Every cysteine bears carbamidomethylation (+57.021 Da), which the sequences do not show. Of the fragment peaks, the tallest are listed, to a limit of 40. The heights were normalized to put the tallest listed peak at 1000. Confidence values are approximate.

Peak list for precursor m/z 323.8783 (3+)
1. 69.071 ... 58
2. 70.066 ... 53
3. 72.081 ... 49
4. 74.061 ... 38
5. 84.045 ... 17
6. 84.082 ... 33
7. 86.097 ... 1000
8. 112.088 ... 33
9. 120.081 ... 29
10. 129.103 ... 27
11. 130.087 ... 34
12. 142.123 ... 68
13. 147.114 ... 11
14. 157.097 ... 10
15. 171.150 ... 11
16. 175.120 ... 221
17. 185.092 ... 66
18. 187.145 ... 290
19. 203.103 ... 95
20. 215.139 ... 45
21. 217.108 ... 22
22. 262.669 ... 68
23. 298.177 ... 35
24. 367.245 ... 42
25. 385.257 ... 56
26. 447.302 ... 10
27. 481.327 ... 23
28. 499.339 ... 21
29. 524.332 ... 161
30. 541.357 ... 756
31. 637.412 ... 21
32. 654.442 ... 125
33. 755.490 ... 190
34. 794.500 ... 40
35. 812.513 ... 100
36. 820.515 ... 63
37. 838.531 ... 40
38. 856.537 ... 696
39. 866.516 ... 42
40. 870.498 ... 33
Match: ITTIPLRR, 0.99
Mods: none; Chemical formula: C43H80N14O11; Intensity explained: 84%; Bond coverage: 5 of 7; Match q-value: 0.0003; Stretches of unproven order: P5-R7
Peak identities:
1. 69.071 ... 58 ?
2. 70.066 ... 53 Imm-P
3. 72.081 ... 49 ?
4. 74.061 ... 38 Imm-T
5. 84.045 ... 17 ?
6. 84.082 ... 33 ?
7. 86.097 ... 1000 Imm-L/I
8. 112.088 ... 33 Imm-R-17
9. 120.081 ... 29 ?
10. 129.103 ... 27 ?
11. 130.087 ... 34 ?
12. 142.123 ... 68 ?
13. 147.114 ... 11 ?
14. 157.097 ... 10 ?
15. 171.150 ... 11 ?
16. 175.120 ... 221 y1
17. 185.092 ... 66 TT-18 internal
18. 187.145 ... 290 a2
19. 203.103 ... 95 TT internal
20. 215.139 ... 45 b2
21. 217.108 ... 22 ?
22. 262.669 ... 68 y4-17(2+)
23. 298.177 ... 35 b3-18
24. 367.245 ... 42 PLR internal
25. 385.257 ... 56 ?
26. 447.302 ... 10 ?
27. 481.327 ... 23 ?
28. 499.339 ... 21 ?
29. 524.332 ... 161 y4-17
30. 541.357 ... 756 y4
31. 637.412 ... 21 y5-17
32. 654.442 ... 125 y5
33. 755.490 ... 190 y6
34. 794.500 ... 40 ?
35. 812.513 ... 100 ?
36. 820.515 ... 63 ?
37. 838.531 ... 40 y7-18
38. 856.537 ... 696 y7
39. 866.516 ... 42 ?
40. 870.498 ... 33 ?

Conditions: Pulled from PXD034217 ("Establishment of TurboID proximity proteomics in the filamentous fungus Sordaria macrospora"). The sample derives from Sordaria macrospora. Conditions of this sample: material: mycelium; medium: Sordaria Westergaard's medium with 50 nM biotin and 40 mg/L arginine; time: 4 days growth; treatment: biotin boost 10 µM, 30 min; extract: biotin affinity purification (Strep-Tactin). The digest was prepared with trypsin. The measurements were made on Q Exactive HF. Charge deconvolution was applied to those fragments whose charge was readable.